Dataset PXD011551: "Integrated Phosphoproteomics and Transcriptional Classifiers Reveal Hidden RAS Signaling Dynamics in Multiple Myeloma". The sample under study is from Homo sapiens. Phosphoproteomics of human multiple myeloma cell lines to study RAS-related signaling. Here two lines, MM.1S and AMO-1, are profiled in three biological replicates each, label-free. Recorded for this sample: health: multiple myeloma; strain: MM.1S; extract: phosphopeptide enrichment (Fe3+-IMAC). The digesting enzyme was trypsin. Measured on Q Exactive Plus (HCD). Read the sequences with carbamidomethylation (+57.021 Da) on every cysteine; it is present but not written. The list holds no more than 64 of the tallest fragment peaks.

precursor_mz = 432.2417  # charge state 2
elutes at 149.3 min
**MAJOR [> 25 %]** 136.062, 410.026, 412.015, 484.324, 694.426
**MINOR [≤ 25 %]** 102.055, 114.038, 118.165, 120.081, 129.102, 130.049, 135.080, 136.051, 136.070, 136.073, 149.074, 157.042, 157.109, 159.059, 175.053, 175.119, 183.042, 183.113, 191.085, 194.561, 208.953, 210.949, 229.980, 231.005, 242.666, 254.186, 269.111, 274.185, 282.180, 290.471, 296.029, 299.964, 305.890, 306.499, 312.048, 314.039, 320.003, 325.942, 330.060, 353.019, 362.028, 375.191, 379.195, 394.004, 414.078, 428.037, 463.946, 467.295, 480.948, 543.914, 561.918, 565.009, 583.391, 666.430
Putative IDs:
* VT(ph)VPLVR 99%
Mods: phosphorylation on T2; Explained intensity: 20%; Backbone bonds with an ion: 4 of 6; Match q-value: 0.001; Protein match: RNA-binding protein Raly (RALY, Q9UKM9); Protein positions: 150-156; Protein's organism: Homo sapiens; Precursor neutral mass: 862.469 Da; Order not shown by the fragments: V1-T2, P4-L5
Peak labels: y1-H2O 157.109, y1 175.119, b2-H3PO4 183.113, y4 2+ 242.666, y2 274.185, b3-H3PO4 282.180, y4-NH3 467.295, y4 484.324, y5 583.391, y6-H3PO4 666.430